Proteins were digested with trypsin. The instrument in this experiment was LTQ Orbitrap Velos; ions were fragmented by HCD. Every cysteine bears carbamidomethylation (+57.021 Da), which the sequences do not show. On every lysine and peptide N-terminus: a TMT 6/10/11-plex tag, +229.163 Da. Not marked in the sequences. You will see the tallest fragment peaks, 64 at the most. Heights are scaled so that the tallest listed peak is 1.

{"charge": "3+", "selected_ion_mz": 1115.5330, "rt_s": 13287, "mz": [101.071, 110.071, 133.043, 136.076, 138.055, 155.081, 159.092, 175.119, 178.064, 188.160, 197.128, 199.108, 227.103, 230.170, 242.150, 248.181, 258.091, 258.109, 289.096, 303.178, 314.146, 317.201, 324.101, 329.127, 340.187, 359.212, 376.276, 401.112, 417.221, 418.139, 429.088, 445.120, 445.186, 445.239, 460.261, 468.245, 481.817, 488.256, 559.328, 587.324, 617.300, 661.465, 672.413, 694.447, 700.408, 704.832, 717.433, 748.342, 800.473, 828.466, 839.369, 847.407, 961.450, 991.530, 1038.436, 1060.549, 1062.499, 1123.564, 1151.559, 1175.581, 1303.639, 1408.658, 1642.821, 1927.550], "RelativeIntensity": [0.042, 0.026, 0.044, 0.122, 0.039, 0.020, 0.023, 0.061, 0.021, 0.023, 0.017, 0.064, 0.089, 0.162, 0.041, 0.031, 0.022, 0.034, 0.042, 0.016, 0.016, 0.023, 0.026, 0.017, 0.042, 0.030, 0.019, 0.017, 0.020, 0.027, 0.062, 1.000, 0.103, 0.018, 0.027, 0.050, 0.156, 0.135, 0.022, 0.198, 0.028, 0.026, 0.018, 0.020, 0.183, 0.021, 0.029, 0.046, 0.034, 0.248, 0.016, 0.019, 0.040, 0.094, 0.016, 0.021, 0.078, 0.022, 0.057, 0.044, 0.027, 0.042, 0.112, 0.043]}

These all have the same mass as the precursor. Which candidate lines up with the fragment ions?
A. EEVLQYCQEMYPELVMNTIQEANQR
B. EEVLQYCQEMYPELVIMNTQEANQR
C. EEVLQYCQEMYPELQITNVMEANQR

C fits best. Ion types: b and y; matched: 14 for A, 14 for B and 19 for C.

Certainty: almost certain
Peak identities: 101.071 Q immonium | 133.043 C(cam) immonium | 136.076 Y immonium | 175.119 y1 | 230.170 whole tag | 303.178 y2 | 314.146 internal-ANQ | 340.187 internal-PEL | 359.212 b1 | 417.221 y3 | 418.139 internal-CQE | 460.261 a2 | 468.245 internal-PELQ | 488.256 b2 | 559.328 a3 | 587.324 b3 | 617.300 y5 | 672.413 a4 | 700.408 b4 | 748.342 y6 | 800.473 a5 | 828.466 b5 | 847.407 y7 | 961.450 y8 | 991.530 b6 | 1062.499 y9 | 1123.564 a7 | 1151.559 b7 | 1175.581 y10 | 1303.639 y11 | 1408.658 b9 | 1642.821 y14